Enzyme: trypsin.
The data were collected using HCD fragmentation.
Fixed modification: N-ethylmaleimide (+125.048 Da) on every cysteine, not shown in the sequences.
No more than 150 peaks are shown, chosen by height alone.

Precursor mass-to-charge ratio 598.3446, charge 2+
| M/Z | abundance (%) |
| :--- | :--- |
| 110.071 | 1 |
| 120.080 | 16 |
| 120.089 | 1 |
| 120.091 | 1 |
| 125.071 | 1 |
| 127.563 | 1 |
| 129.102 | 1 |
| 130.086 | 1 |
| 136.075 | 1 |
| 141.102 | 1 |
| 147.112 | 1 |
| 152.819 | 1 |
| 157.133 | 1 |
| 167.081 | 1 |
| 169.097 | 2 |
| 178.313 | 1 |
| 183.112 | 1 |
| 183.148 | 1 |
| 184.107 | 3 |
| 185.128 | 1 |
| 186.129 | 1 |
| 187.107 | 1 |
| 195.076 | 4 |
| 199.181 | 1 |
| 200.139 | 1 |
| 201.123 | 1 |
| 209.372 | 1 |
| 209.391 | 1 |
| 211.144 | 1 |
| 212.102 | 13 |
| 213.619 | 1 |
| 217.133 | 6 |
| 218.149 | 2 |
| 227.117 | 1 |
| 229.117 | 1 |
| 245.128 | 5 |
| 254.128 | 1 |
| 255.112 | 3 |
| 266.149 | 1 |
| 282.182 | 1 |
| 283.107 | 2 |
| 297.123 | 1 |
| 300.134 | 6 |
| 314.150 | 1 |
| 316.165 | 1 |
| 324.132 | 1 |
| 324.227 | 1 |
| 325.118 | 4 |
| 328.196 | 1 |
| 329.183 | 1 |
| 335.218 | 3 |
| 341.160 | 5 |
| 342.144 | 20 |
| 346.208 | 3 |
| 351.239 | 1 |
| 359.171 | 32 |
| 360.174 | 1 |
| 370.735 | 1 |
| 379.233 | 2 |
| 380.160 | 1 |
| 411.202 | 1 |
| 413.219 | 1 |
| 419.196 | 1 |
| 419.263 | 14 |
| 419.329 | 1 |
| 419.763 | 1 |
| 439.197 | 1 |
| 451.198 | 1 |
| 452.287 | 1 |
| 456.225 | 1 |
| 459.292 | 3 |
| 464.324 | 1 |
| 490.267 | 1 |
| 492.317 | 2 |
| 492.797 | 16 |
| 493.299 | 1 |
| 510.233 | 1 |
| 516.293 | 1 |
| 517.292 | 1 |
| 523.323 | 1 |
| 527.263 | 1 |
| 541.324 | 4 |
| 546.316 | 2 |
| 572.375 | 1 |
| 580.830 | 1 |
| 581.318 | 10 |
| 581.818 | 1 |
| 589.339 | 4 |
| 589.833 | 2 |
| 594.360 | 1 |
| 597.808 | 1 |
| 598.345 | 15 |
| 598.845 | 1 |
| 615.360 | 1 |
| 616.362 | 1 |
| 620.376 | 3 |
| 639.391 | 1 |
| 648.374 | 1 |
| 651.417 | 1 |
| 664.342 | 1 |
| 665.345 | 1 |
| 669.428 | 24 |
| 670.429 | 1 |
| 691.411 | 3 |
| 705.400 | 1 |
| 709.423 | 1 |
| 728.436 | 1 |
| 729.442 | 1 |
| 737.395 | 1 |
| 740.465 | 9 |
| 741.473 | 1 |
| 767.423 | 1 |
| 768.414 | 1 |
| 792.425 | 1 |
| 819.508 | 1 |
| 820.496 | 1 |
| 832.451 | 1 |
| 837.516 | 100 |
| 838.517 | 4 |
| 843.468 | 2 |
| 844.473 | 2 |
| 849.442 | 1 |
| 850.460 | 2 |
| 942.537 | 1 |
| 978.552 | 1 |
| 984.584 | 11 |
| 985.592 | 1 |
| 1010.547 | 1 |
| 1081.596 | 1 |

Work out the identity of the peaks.
imm(F) (120.080) | y1-H2O (129.102) | y1-NH3 (130.086) | internal PA-CO (141.102) | y1 (147.112) | internal PA (169.097) | internal PL-CO (183.148) | a2 (184.107) | b2-NH3 (195.076) | y2-H2O (200.139) | y2-NH3 (201.123) | internal PL (211.144) | b2 (212.102) | internal PF-CO (217.133) | y2 (218.149) | internal PF (245.128) | internal PAP (266.149) | internal APL (282.182) | internal FPA (316.165) | internal PLI (324.227) | y3-H2O (328.196) | y3-NH3 (329.183) | y6^2+ (335.218) | b3-H2O (341.160) | b3-NH3 (342.144) | y3 (346.208) | b3 (359.171) | b3 isotope (360.174) | y7^2+ (370.735) | internal PAPL (379.233) | internal PFPA (413.219) | y8^2+ (419.263) | y8^2+ isotope (419.763) | b4-NH3 (439.197) | internal PLIQ (452.287) | b4 (456.225) | y4 (459.292) | internal PAPLI (492.317) | y9^2+ (492.797) | y9^2+ isotope (493.299) | b5-NH3 (510.233) | internal PLIQA (523.323) | b5 (527.263) | y10^2+ (541.324) | y5 (572.375) | parent-H2O^2+ (589.339) | parent-NH3^2+ (589.833) | parent^2+ (598.345) | parent^2+ isotope (598.845) | internal PAPLIQ (620.376) | y6 (669.428) | y6 isotope (670.429) | b7 (737.395) | y7 (740.465) | y7 isotope (741.473) | y8-NH3 (820.496) | y8 (837.516) | y8 isotope (838.517) | y9 (984.584) | y9 isotope (985.592)

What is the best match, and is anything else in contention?
NPFPAPLIQAK 99%
Probably mixed in: RYPVVLDVGSGPGYLAK/3 at m/z 597.66, with b4 (516.293) | b5 (615.360) | y6 (648.374) | y8 (792.425) | b7 (843.468) | y9 (849.442) | b8 (942.537)